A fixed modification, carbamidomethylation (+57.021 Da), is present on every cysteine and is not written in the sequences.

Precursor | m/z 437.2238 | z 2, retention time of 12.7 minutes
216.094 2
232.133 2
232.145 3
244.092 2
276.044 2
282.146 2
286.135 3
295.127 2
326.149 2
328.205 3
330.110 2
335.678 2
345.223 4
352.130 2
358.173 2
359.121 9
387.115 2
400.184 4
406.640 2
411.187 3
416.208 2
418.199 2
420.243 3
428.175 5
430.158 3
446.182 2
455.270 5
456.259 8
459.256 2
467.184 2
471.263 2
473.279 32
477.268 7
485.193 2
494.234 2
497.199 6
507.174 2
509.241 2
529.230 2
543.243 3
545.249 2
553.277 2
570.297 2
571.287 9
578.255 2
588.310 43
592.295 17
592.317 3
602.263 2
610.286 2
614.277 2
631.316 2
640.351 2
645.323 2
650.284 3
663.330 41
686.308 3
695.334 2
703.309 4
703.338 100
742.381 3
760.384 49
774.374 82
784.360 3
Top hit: VADDQLGR - 0.99
Mods: none
Chemical formula: C35H60N12O14
Calculated monoisotopic mass: 872.4352 Da
Mass error: -2.5 ppm
Backbone bonds with an ion: 6 of 7
Precursor neutral mass: 872.433 Da
Order not shown by the fragments: G7-R8
Peaks accounted for: 232.145 y2; 345.223 y3; 473.279 y4; 588.310 y5; 703.338 y6; 774.374 y7; 286.135 b3; 529.230 b5; 455.270 y4-H2O; 456.259 y4-NH3; 570.297 y5-H2O; 571.287 y5-NH3; 686.308 y6-NH3; 244.092 internal DQ; 359.121 internal DDQ; 430.158 internal ADDQ

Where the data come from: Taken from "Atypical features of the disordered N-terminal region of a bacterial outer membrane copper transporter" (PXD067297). Organism of origin: Caulobacter vibrioides NA1000. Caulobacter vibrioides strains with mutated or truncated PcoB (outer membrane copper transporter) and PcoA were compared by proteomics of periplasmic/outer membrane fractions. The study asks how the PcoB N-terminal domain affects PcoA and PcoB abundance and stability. The sample: strain: NA1000; medium: PYE. enzyme=trypsin. The instrument used was timsTOF Pro.